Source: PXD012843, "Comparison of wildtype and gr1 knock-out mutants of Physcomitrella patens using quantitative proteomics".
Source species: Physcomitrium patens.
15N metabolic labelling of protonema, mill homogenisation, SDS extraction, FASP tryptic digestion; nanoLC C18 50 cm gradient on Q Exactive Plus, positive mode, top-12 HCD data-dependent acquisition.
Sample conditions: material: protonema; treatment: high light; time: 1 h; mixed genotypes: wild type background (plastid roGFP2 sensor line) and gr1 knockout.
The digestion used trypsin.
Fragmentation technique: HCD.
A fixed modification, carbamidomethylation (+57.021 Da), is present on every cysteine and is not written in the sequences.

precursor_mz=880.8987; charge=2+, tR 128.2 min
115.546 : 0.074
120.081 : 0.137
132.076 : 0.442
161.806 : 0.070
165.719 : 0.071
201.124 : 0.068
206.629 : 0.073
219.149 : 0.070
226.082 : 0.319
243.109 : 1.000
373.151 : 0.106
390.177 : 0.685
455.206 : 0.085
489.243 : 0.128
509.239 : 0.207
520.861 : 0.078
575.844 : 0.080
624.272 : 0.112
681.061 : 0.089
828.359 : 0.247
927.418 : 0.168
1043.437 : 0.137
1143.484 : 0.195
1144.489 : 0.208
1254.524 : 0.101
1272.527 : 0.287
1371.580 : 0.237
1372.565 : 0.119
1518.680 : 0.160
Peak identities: y4 (509.239) | y5 +D (624.272) | y7 +GF (828.359) | y8 +V (927.418) | y10 +TD (1143.484) | y11 +E (1272.527) | y13 +FV (1518.680) | b2 +NQ (243.109) | b3 +F (390.177) | b4 +V (489.243) | y8-H2O^2+ (455.206) | y11-H2O (1254.524) | b2-NH3 (226.082) | b3-NH3 (373.151) | immonium F (120.081) | y10 isotope (1144.489)
Possible identities:
1) NQFVETDVGFDTTCK - 0.99
Elemental formula: C75H113N19O28S
Precursor error: +6.0 ppm
Intensity explained: 72%
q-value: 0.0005
Source protein: Probable ATP-dependent 6-phosphofructokinase (LOC112274296, A9T573)
Protein positions: 219-233
Order taken from the database: N1-Q2, T6-D7, G9-F10, T12-K15